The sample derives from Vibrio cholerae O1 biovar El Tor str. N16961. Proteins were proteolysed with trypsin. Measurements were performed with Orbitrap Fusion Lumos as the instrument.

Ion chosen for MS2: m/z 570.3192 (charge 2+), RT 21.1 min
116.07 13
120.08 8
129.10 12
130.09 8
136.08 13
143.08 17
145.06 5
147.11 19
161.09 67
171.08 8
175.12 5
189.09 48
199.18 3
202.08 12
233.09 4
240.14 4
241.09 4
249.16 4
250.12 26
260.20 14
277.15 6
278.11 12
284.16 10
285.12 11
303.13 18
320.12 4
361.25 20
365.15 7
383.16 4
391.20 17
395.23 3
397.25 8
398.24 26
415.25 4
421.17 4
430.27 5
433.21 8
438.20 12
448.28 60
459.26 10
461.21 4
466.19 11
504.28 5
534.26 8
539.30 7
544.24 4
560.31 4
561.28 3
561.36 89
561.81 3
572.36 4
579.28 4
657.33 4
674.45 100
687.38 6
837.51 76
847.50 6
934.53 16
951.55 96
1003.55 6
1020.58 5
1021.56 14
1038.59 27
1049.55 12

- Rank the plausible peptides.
  TSNYLLSTLK
Reliability: near certain

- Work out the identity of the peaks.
  147.11 y1+, 260.20 y2+, 361.25 y3+, 448.28 y4+, 561.36 y5+, 674.45 y6+, 837.51 y7+, 951.55 y8+, 1038.59 y9+, 189.09 b2+, 303.13 b3+, 466.19 b4+, 579.28 b5+, 129.10 y1-H2O+, 130.09 y1-NH3+, 430.27 y4-H2O+, 934.53 y8-NH3+, 1020.58 y9-H2O+, 1021.56 y9-NH3+, 171.08 b2-H2O+, 285.12 b3-H2O+, 161.09 a2+, 438.20 a4+, 202.08 int(SN), 249.16 int(YL-CO), 250.12 int(NY-CO), 277.15 int(YL), 278.11 int(NY), 365.15 int(SNY), 391.20 int(NYL), 415.25 int(LLST), 504.28 int(NYLL), 136.08 immonium Y